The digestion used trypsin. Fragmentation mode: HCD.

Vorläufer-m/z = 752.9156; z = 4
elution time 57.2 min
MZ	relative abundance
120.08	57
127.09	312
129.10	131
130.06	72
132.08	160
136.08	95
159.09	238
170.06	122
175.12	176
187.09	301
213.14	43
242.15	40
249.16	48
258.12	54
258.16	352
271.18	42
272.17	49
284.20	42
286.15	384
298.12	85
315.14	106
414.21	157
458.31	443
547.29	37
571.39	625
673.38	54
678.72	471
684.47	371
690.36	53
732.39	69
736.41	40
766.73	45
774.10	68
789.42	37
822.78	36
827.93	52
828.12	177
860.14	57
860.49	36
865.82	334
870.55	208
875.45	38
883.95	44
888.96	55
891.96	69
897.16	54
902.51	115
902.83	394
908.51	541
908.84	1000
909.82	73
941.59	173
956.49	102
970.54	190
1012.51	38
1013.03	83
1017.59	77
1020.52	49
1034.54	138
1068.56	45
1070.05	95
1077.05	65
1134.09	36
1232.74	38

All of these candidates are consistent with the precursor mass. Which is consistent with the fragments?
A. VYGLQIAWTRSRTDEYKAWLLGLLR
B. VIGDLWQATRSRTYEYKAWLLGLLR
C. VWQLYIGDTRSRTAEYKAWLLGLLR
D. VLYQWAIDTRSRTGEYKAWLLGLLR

Option C.

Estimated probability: 0.99
Ions assigned: Imm-Y (136.08), Imm-W (159.09), y1 (175.12), internal-QL (242.15), internal-AW (258.12), a2 (258.16), y2-NH3 (271.18), internal-LLG (284.20), b2 (286.15), internal-WQ (315.14), b3 (414.21), y4 (458.31), y5 (571.39), y17^3 (678.72), y6 (684.47), b5 (690.36), y21^3 (828.12), y22^3 (865.82), y7 (870.55), b15^2 (888.96), y23^3 (908.51), y23^3+i (908.84), y8 (941.59), y24^3 (970.54), y17^2 (1017.59), b17^2 (1034.54), b18^2 (1070.05), y10 (1232.74)